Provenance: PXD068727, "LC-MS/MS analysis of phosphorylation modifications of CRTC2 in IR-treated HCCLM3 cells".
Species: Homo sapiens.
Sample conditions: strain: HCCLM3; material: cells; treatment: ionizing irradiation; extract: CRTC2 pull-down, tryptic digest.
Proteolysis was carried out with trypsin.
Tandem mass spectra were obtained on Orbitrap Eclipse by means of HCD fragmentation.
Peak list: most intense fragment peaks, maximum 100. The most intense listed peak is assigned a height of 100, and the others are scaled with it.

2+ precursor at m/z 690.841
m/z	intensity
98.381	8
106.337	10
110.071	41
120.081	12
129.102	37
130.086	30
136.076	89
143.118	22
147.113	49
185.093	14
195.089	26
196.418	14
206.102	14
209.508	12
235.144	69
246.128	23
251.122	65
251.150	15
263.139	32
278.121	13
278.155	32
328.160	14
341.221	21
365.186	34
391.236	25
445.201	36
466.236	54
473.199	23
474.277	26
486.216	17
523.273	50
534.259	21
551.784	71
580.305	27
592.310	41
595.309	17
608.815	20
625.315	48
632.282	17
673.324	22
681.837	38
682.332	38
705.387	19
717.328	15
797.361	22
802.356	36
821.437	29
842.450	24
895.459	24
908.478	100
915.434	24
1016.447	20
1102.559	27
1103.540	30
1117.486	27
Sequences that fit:
  MFGHSEIITSMK, 90%
Chemical formula: C60H97N15O18S2
Intensity explained: 53%
Cleavages seen: 10 of 11
Species: Homo sapiens
Stretches of unproven order: E6-I7
What each peak is: 110.071 imm(H), 120.081 imm(F), 129.102 y1-H2O, 130.086 y1-NH3, 147.113 y1, 195.089 GH internal, 251.122 a2, 278.155 y2, 365.186 y3, 445.201 a4, 466.236 y4, 473.199 b4, 523.273 y9²⁺, 551.784 y10²⁺, 625.315 y11²⁺, 681.837 precursor-H2O²⁺, 682.332 precursor-NH3²⁺, 802.356 b7, 821.437 y7, 908.478 y8, 915.434 b8, 1102.559 y10